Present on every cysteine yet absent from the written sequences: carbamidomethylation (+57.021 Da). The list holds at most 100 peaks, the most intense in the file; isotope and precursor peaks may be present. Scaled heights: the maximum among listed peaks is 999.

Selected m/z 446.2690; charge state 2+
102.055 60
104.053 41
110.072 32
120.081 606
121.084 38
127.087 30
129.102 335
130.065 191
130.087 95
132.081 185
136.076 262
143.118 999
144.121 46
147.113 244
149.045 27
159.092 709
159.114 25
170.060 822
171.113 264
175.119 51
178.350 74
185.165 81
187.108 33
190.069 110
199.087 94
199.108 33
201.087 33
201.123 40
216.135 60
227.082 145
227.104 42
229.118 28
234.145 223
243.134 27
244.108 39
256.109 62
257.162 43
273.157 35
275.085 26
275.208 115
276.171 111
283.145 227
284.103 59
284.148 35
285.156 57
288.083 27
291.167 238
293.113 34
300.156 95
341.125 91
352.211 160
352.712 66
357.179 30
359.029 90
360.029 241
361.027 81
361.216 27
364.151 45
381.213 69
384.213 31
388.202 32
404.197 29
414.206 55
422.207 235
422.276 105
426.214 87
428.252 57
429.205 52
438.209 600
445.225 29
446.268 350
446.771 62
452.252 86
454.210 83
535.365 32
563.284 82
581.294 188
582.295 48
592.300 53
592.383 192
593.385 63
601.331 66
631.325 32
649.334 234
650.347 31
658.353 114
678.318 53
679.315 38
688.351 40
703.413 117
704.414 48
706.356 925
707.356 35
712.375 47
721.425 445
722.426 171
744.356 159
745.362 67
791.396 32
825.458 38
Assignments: 147.113 [y1 +K], 275.208 [y2 +K], 422.276 [y3 +F], 535.365 [y4 +L], 592.383 [y5 +G], 721.425 [y6 +E], 361.216 [y6 2+], 171.113 [b2 +GI], 300.156 [b3 +E], 357.179 [b4 +G], 129.102 [y1-H2O], 130.087 [y1-NH3], 703.413 [y6-H2O], 352.211 [y6-H2O 2+], 452.252 [b5-H2O], 143.118 [a2], 446.268 [parent 2+], 102.055 [Imm-E], 120.081 [Imm-F], 121.084 [Imm-F isotope], 144.121 [a2 isotope], 352.712 [y6-H2O 2+ isotope], 446.771 [parent 2+ isotope], 593.385 [y5 isotope], 704.414 [y6-H2O isotope], 722.426 [y6 isotope]
Putative IDs:
- GIEGLFKK (prob. 99%)
Elemental formula: C42H70N10O11 | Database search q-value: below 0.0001
Looks chimeric with: WGGGIMGSK, 2+, precursor 446.72. Ions: 234.145 [y2], 244.108 [b2], 291.167 [y3], 422.207 [y4], 649.334 [y7], 706.356 [y8]

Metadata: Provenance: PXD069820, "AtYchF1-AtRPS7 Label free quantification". Sample organism: Arabidopsis thaliana. Proteolytic enzyme: trypsin. Measured on Orbitrap Fusion Lumos (HCD).